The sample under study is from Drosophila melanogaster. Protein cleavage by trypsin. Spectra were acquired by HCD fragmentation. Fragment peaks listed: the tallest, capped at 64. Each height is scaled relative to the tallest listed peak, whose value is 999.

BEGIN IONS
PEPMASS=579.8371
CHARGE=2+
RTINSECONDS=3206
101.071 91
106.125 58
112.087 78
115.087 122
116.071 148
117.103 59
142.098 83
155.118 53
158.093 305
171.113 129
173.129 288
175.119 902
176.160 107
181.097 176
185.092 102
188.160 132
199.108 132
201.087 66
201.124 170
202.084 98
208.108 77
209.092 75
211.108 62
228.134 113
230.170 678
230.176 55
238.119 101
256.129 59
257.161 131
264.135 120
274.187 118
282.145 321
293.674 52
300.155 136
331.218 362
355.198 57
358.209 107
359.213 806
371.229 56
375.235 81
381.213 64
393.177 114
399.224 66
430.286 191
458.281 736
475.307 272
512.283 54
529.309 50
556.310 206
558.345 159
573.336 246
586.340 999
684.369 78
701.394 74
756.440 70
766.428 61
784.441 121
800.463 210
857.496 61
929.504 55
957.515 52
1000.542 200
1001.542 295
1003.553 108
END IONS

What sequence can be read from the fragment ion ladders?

The neutral mass of the precursor (m/z 579.8371, 2+) is 1157.660 Da.

Reading from the C-terminal end, the y series starts at water plus a proton (19.018):
y1 175.119: +156.101 = R
y2 274.187: +99.068 = V
y3 375.235: +101.048 = T
y5 573.336: +198.101 = a gap that could be P + T
y6 701.394: +128.058 = Q
y7 800.463: +99.069 = V
Subtracting the last y ion from MH+: 358.20 = E with the terminal +229.16

b ladder, read from the N-terminal end, beginning with a proton (1.007):
b1 359.213: +358.206 = E with the terminal +229.16
b2 458.281: +99.068 = V
b3 586.340: +128.059 = Q
b5 784.441: +198.101 = a gap that could be P + T
End of the b ladder to MH+ - H2O: 356.22 = an unassigned stretch

From these steps alone: (tmt)-EVQ[gap 198.101]TVR.

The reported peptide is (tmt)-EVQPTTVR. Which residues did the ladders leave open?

198.101 Da is PT, whose residues add up to 198.100.
Peptide mass: 1157.661 Da (calculated).

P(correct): 0.99
Annotation:
586.340: b(3)
175.119: y(1)
359.213: b(1)
458.281: b(2)
230.170: cleaved tag
331.218: a(1)
282.145: int(PTT-H2O)
158.093: y(1)-NH3
173.129: int(TV-CO)
573.336: y(5)
800.463: y(7)
556.310: y(5)-NH3
430.286: a(2)
181.097: int(PT-H2O)
201.124: int(TV)
558.345: a(3)
300.155: int(PTT)
199.108: int(PT)
257.161: y(2)-NH3
171.113: int(PT-CO)
784.441: b(5)
274.187: y(2)
228.134: int(VQ)
358.209: y(3)-NH3
101.071: Q immonium
375.235: y(3)
112.087: R-NH3 immonium
684.369: y(6)-NH3
701.394: y(6)
756.440: a(5)
399.224: int(PTTV)
766.428: b(5)-H2O